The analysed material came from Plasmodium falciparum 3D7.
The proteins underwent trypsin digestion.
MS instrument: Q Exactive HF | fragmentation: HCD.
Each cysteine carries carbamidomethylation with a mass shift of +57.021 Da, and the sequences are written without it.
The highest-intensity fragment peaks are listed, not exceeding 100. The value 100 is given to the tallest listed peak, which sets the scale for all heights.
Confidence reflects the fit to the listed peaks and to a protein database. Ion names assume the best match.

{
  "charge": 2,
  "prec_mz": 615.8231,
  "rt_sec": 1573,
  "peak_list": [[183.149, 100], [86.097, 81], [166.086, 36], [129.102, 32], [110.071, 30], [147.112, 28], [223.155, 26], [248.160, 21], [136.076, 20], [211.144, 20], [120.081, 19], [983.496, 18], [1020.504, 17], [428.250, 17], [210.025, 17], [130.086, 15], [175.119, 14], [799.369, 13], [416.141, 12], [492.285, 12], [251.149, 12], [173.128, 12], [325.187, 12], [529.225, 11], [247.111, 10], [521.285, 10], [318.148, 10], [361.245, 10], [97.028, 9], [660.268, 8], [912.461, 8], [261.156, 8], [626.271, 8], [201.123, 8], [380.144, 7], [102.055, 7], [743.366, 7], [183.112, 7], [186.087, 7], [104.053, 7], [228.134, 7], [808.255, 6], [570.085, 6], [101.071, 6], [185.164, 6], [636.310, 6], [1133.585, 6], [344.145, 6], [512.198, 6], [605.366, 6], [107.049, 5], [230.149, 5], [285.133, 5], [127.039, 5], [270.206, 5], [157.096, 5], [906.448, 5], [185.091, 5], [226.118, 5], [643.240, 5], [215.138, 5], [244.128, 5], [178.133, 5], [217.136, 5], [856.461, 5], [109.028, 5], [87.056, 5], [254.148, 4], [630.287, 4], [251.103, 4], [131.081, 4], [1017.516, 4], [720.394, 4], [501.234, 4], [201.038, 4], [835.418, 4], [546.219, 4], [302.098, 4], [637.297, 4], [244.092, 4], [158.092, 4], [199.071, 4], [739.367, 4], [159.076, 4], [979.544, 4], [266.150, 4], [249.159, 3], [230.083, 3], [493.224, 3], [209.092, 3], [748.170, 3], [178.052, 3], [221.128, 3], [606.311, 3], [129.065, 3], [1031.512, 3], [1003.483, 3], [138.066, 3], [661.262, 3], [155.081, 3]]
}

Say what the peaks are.
imm. L/I 86.097
imm. N 87.056
imm. M 104.053
y1-H2O 129.102
y1-NH3 130.086
y1 147.112
a2 183.149
b2 211.144
y2-H2O 230.149
y2 248.160
internal ADD 302.098
b3 325.187
internal DDI 344.145
y3 361.245
internal NADD 416.141
y4 492.285
y5 605.366
b6 626.271
y6 720.394
b7 739.367
y7 835.418
y8 906.448
b9 983.496
y9-NH3 1003.483
y9 1020.504
y10 1133.585

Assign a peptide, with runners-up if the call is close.
PINADDIMITK 99%

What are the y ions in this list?
y1, y2, y3, y4, y5, y6, y7, y8, y9 and y10.

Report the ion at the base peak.
m/z 183.149 is assigned as a2, that is, the first 2 residues (PI), charge 1+, minus CO.